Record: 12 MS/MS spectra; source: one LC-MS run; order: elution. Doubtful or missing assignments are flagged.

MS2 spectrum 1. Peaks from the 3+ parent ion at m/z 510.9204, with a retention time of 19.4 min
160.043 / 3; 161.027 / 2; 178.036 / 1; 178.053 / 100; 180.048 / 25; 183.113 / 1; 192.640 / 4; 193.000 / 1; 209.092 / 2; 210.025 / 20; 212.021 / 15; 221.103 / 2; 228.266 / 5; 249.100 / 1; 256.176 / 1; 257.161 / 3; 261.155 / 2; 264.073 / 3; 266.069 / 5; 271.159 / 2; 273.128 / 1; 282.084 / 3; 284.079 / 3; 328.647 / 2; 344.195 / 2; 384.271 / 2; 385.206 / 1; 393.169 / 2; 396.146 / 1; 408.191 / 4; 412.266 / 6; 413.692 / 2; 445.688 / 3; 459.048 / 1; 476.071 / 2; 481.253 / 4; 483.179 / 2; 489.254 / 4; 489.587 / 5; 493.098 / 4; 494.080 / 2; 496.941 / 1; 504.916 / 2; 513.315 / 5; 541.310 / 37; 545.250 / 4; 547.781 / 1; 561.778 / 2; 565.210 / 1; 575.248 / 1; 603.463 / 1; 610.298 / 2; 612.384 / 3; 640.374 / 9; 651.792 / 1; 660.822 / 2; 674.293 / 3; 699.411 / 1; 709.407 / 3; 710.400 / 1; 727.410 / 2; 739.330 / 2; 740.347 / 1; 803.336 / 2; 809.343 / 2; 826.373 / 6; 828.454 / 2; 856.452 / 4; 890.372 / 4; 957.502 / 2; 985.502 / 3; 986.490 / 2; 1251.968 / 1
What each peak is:
| m/z | ion |
|---|---|
| 256.18 | b2 |
| 261.16 | y2 |
| 271.16 | b5 2+ |
| 273.13 | y4 2+ |
| 328.65 | y5-H2O 2+ |
| 344.20 | y3-CH4SO |
| 384.27 | a4 |
| 385.21 | internal GVEV |
| 393.17 | y6-H2O 2+ |
| 408.19 | y3 |
| 412.27 | b4 |
| 445.69 | y7 2+ |
| 481.25 | y4-CH4SO |
| 489.25 | parent-CH4SO 3+ |
| 489.59 | parent-CH4SO 3+ isotope |
| 504.92 | parent-NH3 3+ |
| 513.32 | a5 |
| 541.31 | b5 |
| 545.25 | y4 |
| 561.78 | b10 2+ |
| 610.30 | y5-CH4SO |
| 612.38 | a6 |
| 640.37 | b6 |
| 674.29 | y5 |
| 699.41 | a7 |
| 709.41 | b7-H2O |
| 727.41 | b7 |
| 803.34 | y6 |
| 826.37 | y7-CH4SO |
| 828.45 | a8 |
| 856.45 | b8 |
| 890.37 | y7 |
| 957.50 | a9 |
| 985.50 | b9 |
Interpretation: VRGVEVSEEHM[+15.9949]NK via the M+1 peak
P(correct): 0.99
Molecular formula: C62H104N20O23S

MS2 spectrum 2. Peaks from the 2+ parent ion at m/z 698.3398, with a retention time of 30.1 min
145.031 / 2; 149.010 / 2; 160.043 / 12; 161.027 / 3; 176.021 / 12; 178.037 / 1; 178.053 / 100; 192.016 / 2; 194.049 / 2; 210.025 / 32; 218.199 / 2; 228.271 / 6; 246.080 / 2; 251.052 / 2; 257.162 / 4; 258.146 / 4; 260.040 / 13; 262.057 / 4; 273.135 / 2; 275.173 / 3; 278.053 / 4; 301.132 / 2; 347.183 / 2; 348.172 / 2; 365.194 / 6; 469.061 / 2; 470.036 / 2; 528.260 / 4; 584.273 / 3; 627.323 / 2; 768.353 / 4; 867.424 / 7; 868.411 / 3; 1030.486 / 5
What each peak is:
| m/z | ion |
|---|---|
| 257.16 | y2-H2O |
| 258.15 | y2-NH3 |
| 275.17 | y2 |
| 347.18 | b3-H2O |
| 348.17 | b3-NH3 |
| 365.19 | b3 |
| 528.26 | b4 |
| 584.27 | y10 2+ |
| 627.32 | b5 |
| 768.35 | y7 |
| 867.42 | y8 |
| 1030.49 | y9 |
Interpretation: LNHYVAGSYDQK via the M+1 peak
P(correct): 0.90
Molecular formula: C62H91N17O20

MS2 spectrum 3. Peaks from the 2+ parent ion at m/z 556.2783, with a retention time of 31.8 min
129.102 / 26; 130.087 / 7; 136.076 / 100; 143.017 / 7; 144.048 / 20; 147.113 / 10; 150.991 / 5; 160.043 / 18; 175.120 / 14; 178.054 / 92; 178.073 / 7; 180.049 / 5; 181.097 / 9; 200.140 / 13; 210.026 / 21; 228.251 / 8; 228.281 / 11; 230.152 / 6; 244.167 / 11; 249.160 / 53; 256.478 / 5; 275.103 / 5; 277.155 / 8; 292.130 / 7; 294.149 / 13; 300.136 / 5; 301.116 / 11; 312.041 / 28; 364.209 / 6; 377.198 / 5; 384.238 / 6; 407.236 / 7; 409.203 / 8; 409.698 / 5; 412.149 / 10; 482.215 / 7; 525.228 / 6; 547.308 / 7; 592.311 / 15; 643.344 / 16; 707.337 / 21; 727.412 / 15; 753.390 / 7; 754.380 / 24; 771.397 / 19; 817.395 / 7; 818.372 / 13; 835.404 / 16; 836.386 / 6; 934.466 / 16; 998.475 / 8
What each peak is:
| m/z | ion |
|---|---|
| 129.10 | y1-H2O |
| 130.09 | y1-NH3 |
| 136.08 | Y immonium |
| 147.11 | y1 |
| 230.15 | y2-CH4SO |
| 249.16 | a2 |
| 277.16 | b2 |
| 294.15 | y2 |
| 301.12 | internal QN[+0.9840]G |
| 407.24 | y3 |
| 592.31 | y5 |
| 643.34 | y6-CH4SO |
| 707.34 | y6 |
| 771.40 | y7-CH4SO |
| 818.37 | y7-NH3 |
| 835.40 | y7 |
| 934.47 | y8-CH4SO |
| 998.48 | y8 |
Interpretation: IYQN[+0.9840]GQLM[+15.9949]K
P(correct): 0.99
Molecular formula: C48H78N12O16S

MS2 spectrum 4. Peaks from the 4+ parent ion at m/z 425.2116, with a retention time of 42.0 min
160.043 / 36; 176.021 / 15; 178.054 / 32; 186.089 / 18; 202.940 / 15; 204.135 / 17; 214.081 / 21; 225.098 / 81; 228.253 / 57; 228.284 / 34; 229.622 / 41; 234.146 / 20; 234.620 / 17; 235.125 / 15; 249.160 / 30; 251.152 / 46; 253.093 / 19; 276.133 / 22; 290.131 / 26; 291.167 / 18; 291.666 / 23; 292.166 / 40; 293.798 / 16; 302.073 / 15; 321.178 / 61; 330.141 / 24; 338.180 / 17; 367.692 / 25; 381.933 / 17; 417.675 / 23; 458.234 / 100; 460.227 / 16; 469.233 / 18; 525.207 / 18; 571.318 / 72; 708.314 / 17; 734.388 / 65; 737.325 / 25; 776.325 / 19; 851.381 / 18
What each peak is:
| m/z | ion |
|---|---|
| 186.09 | internal AN |
| 214.08 | b3-H2O |
| 225.10 | internal HS |
| 229.62 | y4 2+ |
| 234.15 | y2 |
| 251.15 | internal LH |
| 290.13 | b6 2+ |
| 321.18 | y3 |
| 367.69 | y6 2+ |
| 417.68 | b9-NH3 2+ |
| 458.23 | y4 |
| 571.32 | y5 |
| 734.39 | y6 |
| 737.33 | b8 |
Interpretation: GSSLD[-18.0106]HSANLYLHSSK
P(correct): 0.30
Also possible: GS[-18.0106]SLDHSANLYLHSSK 0.20; GSS[-18.0106]LDHSANLYLHSSK 0.20; GSSLDHS[-18.0106]ANLYLHSSK 0.15; none of these 0.15
Positional isomers that this scan does not fully resolve.

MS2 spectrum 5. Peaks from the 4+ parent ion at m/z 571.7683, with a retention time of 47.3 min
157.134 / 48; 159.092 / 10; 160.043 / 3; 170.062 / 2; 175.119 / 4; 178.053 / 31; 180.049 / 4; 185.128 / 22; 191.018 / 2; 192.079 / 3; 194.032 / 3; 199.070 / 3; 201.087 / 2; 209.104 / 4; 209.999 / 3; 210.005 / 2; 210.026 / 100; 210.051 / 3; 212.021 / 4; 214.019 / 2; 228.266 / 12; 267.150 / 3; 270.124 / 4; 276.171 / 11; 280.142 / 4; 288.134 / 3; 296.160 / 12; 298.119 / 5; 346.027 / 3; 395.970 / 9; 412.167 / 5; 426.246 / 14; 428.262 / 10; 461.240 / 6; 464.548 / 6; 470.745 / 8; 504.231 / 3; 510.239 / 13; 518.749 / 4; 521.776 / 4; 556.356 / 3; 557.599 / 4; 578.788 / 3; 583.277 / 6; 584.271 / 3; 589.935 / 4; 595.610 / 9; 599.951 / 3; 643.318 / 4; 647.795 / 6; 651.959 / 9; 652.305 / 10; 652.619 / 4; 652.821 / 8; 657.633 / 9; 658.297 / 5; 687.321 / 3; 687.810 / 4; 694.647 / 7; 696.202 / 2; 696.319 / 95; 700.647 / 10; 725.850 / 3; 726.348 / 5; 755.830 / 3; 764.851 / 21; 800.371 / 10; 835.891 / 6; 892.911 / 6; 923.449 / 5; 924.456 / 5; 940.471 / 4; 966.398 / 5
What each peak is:
| m/z | ion |
|---|---|
| 157.13 | a2 |
| 159.09 | W immonium |
| 175.12 | y1 |
| 185.13 | b2 |
| 209.10 | internal AH |
| 280.14 | internal AAH |
| 296.16 | b3-H2O |
| 426.25 | y4 |
| 461.24 | y9 2+ |
| 464.55 | y13 3+ |
| 510.24 | y14 3+ |
| 518.75 | y10 2+ |
| 557.60 | y16 3+ |
| 583.28 | y11 2+ |
| 595.61 | y17 3+ |
| 647.80 | y12 2+ |
| 652.62 | b18 3+ |
| 657.63 | y18 3+ |
| 687.32 | y13-H2O 2+ |
| 687.81 | y13-NH3 2+ |
| 696.32 | y13 2+ |
| 700.65 | y19 3+ |
| 755.83 | y14-H2O 2+ |
| 764.85 | y14 2+ |
| 800.37 | y15 2+ |
| 835.89 | y16 2+ |
| 892.91 | y17 2+ |
Interpretation: ALEWNAAHPEEDD[-18.0106]GGQRPPGR
P(correct): 0.75
Also possible: ALEWNAAHPEED[-18.0106]DGGQRPPGR 0.05; none of these 0.20
Positional isomers that this scan does not fully resolve.

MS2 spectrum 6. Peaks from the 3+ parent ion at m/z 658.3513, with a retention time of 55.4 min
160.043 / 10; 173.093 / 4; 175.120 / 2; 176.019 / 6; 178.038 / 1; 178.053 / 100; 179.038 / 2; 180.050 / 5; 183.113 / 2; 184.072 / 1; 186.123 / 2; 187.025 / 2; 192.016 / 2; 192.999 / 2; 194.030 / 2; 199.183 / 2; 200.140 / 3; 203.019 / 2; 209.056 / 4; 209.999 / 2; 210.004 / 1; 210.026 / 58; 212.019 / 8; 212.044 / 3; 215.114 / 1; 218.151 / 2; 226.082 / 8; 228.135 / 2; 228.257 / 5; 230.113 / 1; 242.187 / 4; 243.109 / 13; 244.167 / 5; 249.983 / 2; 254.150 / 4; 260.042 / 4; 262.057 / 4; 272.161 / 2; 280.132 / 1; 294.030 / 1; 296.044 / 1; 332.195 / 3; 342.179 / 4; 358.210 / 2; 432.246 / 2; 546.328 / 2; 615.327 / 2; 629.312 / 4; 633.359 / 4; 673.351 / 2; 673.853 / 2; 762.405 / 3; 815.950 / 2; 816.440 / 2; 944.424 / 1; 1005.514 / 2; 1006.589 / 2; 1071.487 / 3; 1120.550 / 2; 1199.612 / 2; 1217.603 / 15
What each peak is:
| m/z | ion |
|---|---|
| 200.14 | y2-H2O |
| 215.11 | a2 |
| 218.15 | y2 |
| 226.08 | b2-NH3 |
| 243.11 | b2 |
| 332.20 | y3 |
| 342.18 | b3 |
| 546.33 | y5 |
| 633.36 | y6 |
| 673.35 | y13 2+ |
| 673.85 | y13 2+ isotope |
| 762.41 | y7 |
| 815.95 | y16 2+ |
| 1005.51 | y10 |
| 1120.55 | y11 |
| 1199.61 | y12-H2O |
| 1217.60 | y12 |
Interpretation: NQVTALKPDGSVESTINAK via the M+1 peak
P(correct): 0.99
Molecular formula: C83H142N24O31

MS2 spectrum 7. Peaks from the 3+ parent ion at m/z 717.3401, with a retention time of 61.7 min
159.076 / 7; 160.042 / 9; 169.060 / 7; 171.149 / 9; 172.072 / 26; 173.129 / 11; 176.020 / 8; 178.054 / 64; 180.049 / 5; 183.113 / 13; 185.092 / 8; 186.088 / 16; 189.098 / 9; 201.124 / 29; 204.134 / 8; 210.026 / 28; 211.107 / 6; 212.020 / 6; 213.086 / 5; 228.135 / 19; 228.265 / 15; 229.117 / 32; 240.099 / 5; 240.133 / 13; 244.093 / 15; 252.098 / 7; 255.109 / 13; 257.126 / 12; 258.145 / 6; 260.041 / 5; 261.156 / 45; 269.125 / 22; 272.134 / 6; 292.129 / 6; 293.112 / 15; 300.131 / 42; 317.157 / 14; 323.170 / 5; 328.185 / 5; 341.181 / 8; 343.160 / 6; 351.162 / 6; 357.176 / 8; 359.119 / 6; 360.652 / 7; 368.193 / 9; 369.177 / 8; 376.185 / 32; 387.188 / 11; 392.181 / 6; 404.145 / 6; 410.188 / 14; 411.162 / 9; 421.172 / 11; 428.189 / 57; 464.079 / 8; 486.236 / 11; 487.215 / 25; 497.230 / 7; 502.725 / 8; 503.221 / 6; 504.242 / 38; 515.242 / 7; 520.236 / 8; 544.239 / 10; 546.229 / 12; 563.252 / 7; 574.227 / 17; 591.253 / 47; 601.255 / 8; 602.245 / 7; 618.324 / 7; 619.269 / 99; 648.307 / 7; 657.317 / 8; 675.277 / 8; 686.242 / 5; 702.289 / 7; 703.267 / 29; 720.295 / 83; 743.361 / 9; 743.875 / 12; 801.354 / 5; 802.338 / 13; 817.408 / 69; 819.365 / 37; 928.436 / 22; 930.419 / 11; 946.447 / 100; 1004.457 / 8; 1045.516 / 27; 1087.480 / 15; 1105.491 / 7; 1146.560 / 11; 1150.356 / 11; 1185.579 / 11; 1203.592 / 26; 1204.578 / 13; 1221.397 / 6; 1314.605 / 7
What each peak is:
| m/z | ion |
|---|---|
| 159.08 | internal GT |
| 172.07 | b2 |
| 173.13 | internal TV-CO |
| 183.11 | internal TV-H2O |
| 186.09 | internal GQ |
| 201.12 | internal TV |
| 204.13 | y2 |
| 211.11 | internal EV-H2O |
| 228.14 | internal VQ |
| 229.12 | internal EV |
| 240.13 | internal GTV-H2O |
| 244.09 | internal DQ |
| 257.13 | internal QQ |
| 258.15 | internal GTV |
| 261.16 | y3 |
| 272.13 | a3 |
| 292.13 | internal QY |
| 293.11 | internal YE |
| 300.13 | b3 |
| 328.19 | internal VEV |
| 343.16 | internal VDQ |
| 351.16 | y7-NH3 2+ |
| 357.18 | internal EVQ |
| 359.12 | internal DQD |
| 376.19 | y4 |
| 387.19 | internal GTVE |
| 392.18 | internal YEV |
| 411.16 | b4-NH3 |
| 421.17 | internal QYE |
| 428.19 | b4 |
| 486.24 | y5-H2O |
| 487.22 | y5-NH3 |
| 504.24 | y5 |
| 574.23 | b5-NH3 |
| 591.25 | b5 |
| 601.26 | y6-H2O |
| 602.25 | y6-NH3 |
| 619.27 | y6 |
| 657.32 | y13-H2O 2+ |
| 702.29 | b6-H2O |
| 703.27 | b6-NH3 |
| 720.30 | b6 |
| 801.35 | b7-H2O |
| 802.34 | b7-NH3 |
| 817.41 | y8 |
| 819.37 | b7 |
| 928.44 | y9-H2O |
| 946.45 | y9 |
| 1045.52 | y10 |
| 1087.48 | b10-H2O |
| 1105.49 | b10 |
| 1146.56 | y11 |
| 1185.58 | y12-H2O |
| 1203.59 | y12 |
Interpretation: [+57.0215]-GGQQYEVQGTVEVVDQDGGK
P(correct): 0.70
Also possible: none of these 0.30

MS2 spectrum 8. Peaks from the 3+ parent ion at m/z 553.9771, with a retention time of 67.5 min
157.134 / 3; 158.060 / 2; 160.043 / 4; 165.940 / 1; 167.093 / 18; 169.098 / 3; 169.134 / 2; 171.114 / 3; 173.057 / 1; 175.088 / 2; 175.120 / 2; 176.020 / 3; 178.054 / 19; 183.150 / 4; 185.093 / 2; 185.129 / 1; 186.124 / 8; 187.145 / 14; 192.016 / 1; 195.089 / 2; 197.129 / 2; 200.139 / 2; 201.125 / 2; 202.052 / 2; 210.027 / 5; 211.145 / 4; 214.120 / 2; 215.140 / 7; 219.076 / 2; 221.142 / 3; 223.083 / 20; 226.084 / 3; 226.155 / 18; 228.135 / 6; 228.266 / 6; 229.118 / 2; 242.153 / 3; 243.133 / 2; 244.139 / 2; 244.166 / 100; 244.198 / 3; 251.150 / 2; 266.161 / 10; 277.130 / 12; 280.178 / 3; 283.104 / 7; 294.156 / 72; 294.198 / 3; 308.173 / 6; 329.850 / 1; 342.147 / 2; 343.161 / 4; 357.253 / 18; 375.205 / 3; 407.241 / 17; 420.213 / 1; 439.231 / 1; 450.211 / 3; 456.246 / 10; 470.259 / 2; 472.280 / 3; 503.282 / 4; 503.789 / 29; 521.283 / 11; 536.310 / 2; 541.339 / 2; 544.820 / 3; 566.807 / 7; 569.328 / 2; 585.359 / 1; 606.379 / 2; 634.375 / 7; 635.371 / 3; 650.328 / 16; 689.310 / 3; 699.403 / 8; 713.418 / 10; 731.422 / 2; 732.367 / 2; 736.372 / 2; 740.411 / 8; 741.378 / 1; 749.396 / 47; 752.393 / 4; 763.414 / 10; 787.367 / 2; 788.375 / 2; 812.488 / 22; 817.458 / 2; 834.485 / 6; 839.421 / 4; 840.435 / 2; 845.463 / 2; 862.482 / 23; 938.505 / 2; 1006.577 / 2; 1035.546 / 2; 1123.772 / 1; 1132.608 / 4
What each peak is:
| m/z | ion |
|---|---|
| 187.15 | a2 |
| 197.13 | b2-H2O |
| 215.14 | b2 |
| 420.21 | y7 2+ |
| 566.81 | y10 2+ |
| 752.39 | y6 |
| 839.42 | y7 |
| 938.51 | y8 |
| 1035.55 | y9 |
| 1132.61 | y10 |
Interpretation: TLAVAAPPVSPEEHLK via the M+1 peak
P(correct): 0.50
Also possible: none of these 0.50

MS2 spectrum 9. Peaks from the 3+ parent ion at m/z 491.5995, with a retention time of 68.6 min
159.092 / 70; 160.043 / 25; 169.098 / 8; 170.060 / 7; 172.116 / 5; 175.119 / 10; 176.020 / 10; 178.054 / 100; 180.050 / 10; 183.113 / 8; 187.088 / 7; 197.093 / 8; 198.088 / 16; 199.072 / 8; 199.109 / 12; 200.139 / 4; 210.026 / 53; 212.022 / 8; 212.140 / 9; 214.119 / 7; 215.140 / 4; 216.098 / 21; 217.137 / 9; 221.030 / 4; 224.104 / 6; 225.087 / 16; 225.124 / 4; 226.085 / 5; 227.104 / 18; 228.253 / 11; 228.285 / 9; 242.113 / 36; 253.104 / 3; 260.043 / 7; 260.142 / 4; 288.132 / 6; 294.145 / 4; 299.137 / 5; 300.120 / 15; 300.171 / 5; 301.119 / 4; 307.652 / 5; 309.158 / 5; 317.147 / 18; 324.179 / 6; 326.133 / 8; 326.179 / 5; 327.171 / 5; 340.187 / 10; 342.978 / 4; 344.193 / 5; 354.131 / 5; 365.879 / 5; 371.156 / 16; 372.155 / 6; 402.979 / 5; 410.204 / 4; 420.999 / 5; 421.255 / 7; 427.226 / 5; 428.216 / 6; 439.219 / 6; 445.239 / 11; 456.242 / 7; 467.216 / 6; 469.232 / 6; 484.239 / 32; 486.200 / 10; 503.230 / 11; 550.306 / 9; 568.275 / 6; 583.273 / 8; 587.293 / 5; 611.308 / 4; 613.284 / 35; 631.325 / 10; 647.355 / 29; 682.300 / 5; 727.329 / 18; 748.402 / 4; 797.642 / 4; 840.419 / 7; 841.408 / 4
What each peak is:
| m/z | ion |
|---|---|
| 175.12 | y1 |
| 217.14 | a2 |
| 324.18 | y5 2+ |
| 421.26 | y3 |
| 550.31 | y4 |
| 611.31 | b5 |
| 647.36 | y5 |
| 748.40 | y6 |
Interpretation: MLQHTLTPEVFR via the M+1 peak
P(correct): 0.50
Also possible: none of these 0.50

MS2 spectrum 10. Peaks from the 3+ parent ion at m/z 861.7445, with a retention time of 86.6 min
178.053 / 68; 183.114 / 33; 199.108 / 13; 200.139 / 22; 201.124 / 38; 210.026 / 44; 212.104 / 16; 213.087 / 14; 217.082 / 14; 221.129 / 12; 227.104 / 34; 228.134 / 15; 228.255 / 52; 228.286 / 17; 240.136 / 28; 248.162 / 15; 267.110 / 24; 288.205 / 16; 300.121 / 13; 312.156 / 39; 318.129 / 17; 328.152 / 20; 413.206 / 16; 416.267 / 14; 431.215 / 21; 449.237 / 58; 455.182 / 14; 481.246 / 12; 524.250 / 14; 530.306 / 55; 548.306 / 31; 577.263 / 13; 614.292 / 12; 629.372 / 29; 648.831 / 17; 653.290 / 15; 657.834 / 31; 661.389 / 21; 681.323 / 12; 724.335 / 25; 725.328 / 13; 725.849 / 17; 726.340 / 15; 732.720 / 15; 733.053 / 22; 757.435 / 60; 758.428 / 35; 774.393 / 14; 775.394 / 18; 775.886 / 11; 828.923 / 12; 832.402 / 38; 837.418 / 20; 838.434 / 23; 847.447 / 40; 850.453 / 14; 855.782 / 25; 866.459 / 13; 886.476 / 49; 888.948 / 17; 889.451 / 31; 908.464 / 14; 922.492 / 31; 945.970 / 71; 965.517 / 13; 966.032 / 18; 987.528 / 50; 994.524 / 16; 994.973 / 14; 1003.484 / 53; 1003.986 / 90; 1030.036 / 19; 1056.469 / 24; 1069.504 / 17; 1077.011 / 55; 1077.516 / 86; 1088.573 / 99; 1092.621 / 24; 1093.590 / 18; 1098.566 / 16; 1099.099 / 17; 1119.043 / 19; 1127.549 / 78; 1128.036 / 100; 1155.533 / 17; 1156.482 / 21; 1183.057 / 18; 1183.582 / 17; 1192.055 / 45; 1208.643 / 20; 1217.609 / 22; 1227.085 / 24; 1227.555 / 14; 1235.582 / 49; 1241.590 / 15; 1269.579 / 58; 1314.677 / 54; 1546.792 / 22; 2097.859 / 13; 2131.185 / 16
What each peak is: nothing assigned
Interpretation: not identified

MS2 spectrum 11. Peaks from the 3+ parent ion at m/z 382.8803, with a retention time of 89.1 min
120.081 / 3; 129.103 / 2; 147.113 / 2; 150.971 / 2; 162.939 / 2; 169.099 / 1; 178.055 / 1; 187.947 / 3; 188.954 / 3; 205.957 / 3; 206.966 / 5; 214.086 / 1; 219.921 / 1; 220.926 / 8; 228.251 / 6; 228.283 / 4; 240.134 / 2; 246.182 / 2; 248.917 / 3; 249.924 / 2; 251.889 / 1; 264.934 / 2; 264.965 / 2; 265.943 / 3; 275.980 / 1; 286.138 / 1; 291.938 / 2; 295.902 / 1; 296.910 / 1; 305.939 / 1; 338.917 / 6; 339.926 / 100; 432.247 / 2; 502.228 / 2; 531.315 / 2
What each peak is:
| m/z | ion |
|---|---|
| 120.08 | F immonium |
| 129.10 | y1-H2O |
| 147.11 | y1 |
| 246.18 | y2 |
| 432.25 | y4 |
| 502.23 | b5 |
| 531.32 | y5 |
Interpretation: FDPAAIVGEVK via the M+1 peak
P(correct): 0.80
Also possible: none of these 0.20

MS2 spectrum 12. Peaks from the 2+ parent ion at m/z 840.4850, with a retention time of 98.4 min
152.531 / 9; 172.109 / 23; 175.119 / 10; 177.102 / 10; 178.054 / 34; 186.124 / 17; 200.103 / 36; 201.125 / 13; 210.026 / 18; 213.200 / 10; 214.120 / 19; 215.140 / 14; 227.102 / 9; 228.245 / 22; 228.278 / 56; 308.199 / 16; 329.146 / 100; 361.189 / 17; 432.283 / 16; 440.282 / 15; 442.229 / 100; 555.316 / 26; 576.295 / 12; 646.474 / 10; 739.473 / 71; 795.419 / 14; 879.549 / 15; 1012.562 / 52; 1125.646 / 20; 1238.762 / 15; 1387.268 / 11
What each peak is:
| m/z | ion |
|---|---|
| 172.11 | a2 |
| 200.10 | b2 |
| 201.13 | y2-NH3 |
| 215.14 | internal IT |
| 227.10 | internal EP |
| 308.20 | internal PPI |
| 329.15 | b3 |
| 432.28 | y4 |
| 442.23 | b4 |
| 555.32 | b5 |
| 739.47 | y7 |
| 1012.56 | y10 |
| 1125.65 | y11 |
Interpretation: [+57.0215]-AAELLIGSEPPITLAK
P(correct): 0.40
Also possible: none of these 0.60

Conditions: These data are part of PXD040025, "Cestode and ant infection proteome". The sample was prepared from Temnothorax nylanderi. The peptides result from digestion with trypsin. The instrument was Q Exactive HF, and the fragmentation method was HCD.